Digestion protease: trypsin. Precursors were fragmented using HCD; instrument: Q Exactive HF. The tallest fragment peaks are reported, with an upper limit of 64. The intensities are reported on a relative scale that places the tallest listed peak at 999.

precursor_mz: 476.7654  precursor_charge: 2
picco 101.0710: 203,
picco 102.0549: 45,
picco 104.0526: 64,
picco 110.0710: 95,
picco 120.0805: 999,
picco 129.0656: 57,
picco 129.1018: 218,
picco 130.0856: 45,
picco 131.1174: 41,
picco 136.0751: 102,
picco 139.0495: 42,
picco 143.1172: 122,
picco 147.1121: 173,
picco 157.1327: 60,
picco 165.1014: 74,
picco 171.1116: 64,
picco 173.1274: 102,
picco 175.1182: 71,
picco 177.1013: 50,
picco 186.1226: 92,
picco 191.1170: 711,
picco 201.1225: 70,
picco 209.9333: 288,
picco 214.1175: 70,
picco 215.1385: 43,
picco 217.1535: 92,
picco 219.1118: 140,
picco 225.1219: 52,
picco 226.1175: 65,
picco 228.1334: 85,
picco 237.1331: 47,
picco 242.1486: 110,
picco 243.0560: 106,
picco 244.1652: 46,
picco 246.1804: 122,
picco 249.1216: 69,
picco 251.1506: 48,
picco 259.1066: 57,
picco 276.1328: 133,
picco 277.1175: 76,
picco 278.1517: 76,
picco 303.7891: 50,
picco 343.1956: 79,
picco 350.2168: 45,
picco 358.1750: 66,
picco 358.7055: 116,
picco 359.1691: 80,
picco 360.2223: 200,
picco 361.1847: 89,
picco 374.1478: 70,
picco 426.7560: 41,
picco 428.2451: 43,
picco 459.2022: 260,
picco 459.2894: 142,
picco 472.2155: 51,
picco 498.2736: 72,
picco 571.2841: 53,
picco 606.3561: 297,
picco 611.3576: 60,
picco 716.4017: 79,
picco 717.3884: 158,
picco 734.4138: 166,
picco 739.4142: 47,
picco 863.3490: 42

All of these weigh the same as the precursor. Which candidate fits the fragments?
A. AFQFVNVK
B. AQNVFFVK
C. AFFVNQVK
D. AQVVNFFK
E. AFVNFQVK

(A)

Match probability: 99%
Peak labels: 120.0805 [F immonium], 191.1170 [a2], 606.3561 [y5], 129.1018 [y1-H2O], 101.0710 [Q immonium], 360.2223 [y3], 147.1121 [y1], 734.4138 [y6], 717.3884 [y6-NH3], 459.2894 [y4], 219.1118 [b2], 276.1328 [FQ internal], 246.1804 [y2], 186.1226 [VN-CO internal], 361.1847 [FVN internal], 343.1956 [y3-NH3], 214.1175 [VN internal], 130.0856 [y1-NH3]